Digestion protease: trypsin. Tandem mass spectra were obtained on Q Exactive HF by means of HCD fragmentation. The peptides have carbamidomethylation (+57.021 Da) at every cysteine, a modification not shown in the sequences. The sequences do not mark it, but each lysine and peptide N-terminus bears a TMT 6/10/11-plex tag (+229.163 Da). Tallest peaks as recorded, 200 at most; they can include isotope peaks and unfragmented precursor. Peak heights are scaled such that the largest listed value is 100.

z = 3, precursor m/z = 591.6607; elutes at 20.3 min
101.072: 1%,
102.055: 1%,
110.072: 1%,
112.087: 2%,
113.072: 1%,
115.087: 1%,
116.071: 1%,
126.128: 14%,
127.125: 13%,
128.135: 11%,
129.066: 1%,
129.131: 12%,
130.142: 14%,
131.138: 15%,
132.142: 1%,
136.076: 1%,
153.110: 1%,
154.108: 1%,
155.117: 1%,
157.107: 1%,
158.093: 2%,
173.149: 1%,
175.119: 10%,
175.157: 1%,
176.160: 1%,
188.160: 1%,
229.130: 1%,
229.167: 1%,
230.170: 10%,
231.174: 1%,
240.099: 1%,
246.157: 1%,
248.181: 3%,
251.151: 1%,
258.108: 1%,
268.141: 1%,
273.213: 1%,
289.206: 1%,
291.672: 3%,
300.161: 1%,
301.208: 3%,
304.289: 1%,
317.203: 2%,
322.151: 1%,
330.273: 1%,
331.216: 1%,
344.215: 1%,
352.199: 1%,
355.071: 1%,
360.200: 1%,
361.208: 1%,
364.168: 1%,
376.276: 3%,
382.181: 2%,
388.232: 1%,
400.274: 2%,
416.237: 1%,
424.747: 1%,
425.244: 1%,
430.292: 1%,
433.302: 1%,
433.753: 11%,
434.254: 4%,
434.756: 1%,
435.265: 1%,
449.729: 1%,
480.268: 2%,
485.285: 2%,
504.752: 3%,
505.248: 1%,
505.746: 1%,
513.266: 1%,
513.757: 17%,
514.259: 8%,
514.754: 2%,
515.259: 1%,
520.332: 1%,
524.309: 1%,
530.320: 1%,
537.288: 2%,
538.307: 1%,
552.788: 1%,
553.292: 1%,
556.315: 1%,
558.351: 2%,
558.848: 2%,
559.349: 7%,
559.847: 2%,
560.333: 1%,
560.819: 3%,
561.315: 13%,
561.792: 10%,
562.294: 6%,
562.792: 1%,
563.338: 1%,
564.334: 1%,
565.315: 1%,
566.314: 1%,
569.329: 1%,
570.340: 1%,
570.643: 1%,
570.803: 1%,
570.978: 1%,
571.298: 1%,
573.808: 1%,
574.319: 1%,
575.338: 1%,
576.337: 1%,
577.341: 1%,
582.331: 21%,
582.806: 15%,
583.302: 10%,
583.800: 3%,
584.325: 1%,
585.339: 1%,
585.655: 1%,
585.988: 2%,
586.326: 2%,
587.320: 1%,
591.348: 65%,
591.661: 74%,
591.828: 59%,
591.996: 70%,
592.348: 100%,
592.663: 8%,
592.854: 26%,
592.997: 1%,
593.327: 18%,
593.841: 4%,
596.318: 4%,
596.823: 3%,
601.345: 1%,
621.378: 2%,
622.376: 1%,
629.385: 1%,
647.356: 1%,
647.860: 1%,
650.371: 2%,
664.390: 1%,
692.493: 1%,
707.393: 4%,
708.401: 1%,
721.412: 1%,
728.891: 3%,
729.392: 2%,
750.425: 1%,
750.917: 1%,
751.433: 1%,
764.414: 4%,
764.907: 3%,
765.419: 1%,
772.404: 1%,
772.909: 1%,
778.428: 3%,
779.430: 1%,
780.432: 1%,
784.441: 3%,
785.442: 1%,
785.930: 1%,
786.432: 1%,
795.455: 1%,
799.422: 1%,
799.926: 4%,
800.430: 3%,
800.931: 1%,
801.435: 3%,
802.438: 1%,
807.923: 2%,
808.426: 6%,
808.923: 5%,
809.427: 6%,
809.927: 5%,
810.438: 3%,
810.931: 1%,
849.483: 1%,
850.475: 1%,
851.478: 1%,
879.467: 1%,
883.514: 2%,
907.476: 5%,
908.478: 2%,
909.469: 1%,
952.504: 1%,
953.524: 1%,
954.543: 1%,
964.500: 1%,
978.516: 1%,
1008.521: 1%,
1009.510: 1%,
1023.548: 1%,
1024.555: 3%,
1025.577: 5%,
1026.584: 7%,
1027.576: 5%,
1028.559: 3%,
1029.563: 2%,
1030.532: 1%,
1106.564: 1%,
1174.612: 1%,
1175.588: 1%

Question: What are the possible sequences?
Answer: SYGLGAEQRPPAAAR
Reliability: very high, 99%

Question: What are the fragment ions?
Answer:
| m/z | ion |
|---|---|
| 175.119 | y1 +R |
| 246.157 | y2 +A |
| 388.232 | y4 +AA |
| 485.285 | y5 +P |
| 582.331 | y6 +P |
| 291.672 | y6²⁺ |
| 433.753 | y8²⁺ +QR |
| 647.356 | y13²⁺ |
| 317.203 | b1 +S |
| 480.268 | b2 +Y |
| 537.288 | b3 +G |
| 650.371 | b4 +L |
| 707.393 | b5 +G |
| 778.428 | b6 +A |
| 907.476 | b7 +E |
| 596.318 | b9²⁺ +QR |
| 728.891 | b12²⁺ +PPA |
| 764.414 | b13²⁺ +A |
| 799.926 | b14²⁺ +A |
| 157.107 | y1-H2O |
| 158.093 | y1-NH3 |
| 229.130 | y2-NH3 |
| 565.315 | y6-NH3 |
| 721.412 | y7-NH3 |
| 361.208 | y7-NH3²⁺ |
| 978.516 | y9-NH3 |
| 1106.564 | y11-NH3 |
| 1174.612 | b9-NH3 |
| 587.320 | b9-H2O²⁺ |
| 289.206 | a1 |
| 622.376 | a4 |
| 585.655 | parent-H2O³⁺ |
| 585.988 | parent-NH3³⁺ |
| 591.661 | parent³⁺ |
| 240.099 | int(GAE-H2O) |
| 258.108 | int(GAE) |
| 101.072 | immonium Q |
| 102.055 | immonium E |
| 112.087 | immonium R-NH3 |
| 136.076 | immonium Y |
| 230.170 | intact tag |
| 126.128 | reporter |
| 127.125 | reporter |
| 128.135 | reporter |
| 129.131 | reporter |
| 130.142 | reporter |
| 131.138 | reporter |
| 132.142 | reporter isotope |
| 231.174 | intact tag isotope |
| 434.254 | y8²⁺ isotope |
| 434.756 | y8²⁺ 2nd isotope |
| 566.314 | y6-NH3 isotope |
| 586.326 | parent-NH3³⁺ isotope |
| 591.996 | parent³⁺ isotope |
| 596.823 | b9²⁺ isotope |
| 647.860 | y13²⁺ isotope |
| 708.401 | b5 isotope |
| 729.392 | b12²⁺ isotope |
| 779.430 | b6 isotope |
| 780.432 | b6 2nd isotope |
| 800.430 | b14²⁺ isotope |
| 800.931 | b14²⁺ 2nd isotope |
| 908.478 | b7 isotope |
Apparently also in the isolation window: AVYTSGK (2+), giving y1 376.276, b2 400.274, y3 520.332, b3 563.338, y4 621.378, b4 664.390, y5 784.441, y6 883.514